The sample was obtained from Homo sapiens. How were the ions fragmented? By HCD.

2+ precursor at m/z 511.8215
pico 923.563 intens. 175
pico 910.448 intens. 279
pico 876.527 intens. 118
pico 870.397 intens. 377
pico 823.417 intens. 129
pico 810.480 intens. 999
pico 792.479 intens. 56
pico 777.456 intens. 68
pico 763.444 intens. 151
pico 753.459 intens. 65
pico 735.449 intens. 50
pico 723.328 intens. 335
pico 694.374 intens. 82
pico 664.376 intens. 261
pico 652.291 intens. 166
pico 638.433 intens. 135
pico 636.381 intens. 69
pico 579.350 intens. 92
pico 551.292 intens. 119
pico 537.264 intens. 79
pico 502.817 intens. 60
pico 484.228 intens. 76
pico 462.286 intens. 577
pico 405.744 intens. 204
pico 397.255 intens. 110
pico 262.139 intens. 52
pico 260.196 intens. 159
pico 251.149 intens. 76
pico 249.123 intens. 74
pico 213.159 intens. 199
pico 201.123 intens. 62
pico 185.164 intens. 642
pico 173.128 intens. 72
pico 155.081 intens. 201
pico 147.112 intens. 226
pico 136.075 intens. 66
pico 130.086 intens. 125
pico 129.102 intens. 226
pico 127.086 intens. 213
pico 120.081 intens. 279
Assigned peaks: 147.112 is y1 +K; 260.196 is y2 +I; 397.255 is y3 +H; 638.433 is y5 +KL; 753.459 is y6 +D; 810.480 is y7 +G; 405.744 is y7^2+; 923.563 is y8 +L; 462.286 is y8^2+; 213.159 is b2 +VL; 763.444 is b7; 876.527 is b8 +I; 129.102 is y1-H2O; 130.086 is y1-NH3; 735.449 is y6-H2O; 185.164 is a2; 502.817 is precursor-H2O^2+; 251.149 is internal LH
Top hit: VLGDKLHIK - 0.99
Modifications: none | Elemental formula: C47H83N13O12 | Calculated monoisotopic mass: 1021.6284 Da | From protein: Myeloid leukemia factor 1 (MLF1, P58340) | Protein positions: 251-259 | Neutral mass: 1021.628 Da | Stretches of unproven order: K5-L6